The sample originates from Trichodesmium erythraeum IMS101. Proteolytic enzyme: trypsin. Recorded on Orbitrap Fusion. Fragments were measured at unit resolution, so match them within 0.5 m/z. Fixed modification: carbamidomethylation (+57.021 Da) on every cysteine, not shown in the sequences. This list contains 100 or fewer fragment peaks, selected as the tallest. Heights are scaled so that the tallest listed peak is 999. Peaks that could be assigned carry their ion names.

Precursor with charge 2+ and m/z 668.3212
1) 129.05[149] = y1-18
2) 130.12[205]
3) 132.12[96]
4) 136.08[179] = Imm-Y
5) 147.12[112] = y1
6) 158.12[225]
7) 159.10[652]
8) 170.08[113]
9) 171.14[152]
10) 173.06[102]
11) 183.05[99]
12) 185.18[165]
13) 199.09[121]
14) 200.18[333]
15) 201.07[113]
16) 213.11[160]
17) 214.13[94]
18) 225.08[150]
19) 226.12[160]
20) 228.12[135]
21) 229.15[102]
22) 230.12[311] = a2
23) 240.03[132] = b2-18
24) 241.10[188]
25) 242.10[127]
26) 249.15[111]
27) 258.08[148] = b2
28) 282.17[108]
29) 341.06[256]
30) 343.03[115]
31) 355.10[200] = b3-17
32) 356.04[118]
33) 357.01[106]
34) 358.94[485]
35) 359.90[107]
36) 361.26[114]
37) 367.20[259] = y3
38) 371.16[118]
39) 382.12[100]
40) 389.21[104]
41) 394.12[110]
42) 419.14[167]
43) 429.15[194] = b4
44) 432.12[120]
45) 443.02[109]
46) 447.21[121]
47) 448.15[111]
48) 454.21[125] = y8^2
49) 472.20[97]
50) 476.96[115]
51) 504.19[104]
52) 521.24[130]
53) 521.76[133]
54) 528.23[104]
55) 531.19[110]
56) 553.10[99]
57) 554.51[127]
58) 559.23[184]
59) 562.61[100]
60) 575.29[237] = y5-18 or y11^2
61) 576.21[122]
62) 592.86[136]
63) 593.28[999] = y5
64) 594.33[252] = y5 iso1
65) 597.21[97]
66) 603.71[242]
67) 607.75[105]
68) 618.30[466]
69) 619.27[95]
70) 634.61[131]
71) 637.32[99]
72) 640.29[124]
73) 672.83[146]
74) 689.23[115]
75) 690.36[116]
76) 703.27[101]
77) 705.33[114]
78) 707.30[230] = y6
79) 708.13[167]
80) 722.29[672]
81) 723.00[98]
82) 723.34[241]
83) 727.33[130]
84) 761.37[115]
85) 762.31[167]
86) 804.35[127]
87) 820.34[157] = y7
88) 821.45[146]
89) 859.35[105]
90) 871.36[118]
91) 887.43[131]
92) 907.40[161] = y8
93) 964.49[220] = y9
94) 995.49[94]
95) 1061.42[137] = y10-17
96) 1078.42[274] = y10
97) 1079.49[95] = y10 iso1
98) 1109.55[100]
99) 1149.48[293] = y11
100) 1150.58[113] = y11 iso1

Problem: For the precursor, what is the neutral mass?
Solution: 1334.628 Da, found by subtracting 1.00728 from the m/z and multiplying the difference by 2.

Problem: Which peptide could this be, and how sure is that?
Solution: WANGSINPEGYK
Match confidence: 99%